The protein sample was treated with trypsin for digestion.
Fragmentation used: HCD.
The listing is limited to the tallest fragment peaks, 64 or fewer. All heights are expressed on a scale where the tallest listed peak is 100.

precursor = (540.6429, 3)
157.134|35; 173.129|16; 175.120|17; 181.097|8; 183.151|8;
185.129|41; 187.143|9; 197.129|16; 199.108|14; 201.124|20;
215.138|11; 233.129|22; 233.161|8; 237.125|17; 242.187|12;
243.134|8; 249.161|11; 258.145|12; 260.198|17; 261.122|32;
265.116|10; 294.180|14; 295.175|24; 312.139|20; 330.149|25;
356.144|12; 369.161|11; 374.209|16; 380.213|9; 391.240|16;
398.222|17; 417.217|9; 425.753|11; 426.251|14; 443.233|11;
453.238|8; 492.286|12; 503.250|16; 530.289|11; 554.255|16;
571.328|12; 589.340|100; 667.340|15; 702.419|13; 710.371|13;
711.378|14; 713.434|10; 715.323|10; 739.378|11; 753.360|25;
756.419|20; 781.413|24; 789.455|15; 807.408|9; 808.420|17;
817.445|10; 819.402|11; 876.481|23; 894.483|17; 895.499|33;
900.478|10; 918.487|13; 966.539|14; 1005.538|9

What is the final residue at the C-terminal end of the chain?
Lysine (K)

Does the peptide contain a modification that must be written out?
Negative.

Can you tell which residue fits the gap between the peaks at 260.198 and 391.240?
They sit 131.042 apart, and that matches methionine (M) (residue mass 131.040).

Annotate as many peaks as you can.
b2	242.187
y2	260.198
y5++	295.175
int PTM-H2O	312.139
int PTM	330.149
y3-NH3	374.209
y3	391.240
int LPTM	443.233
y4	492.286
int PYIE	503.250
y5-H2O	571.328
y5	589.340
y6	702.419
y7	789.455
y8	876.481
b8-H2O	900.478
b8	918.487
y9	1005.538

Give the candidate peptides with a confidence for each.
IKPYIESSLPTMLK (prob. 99%)

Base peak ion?
m/z 589.340 corresponds to y5, i.e. the last 5 residues (PTMLK), charge 1+.

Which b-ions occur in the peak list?
b2 and b8.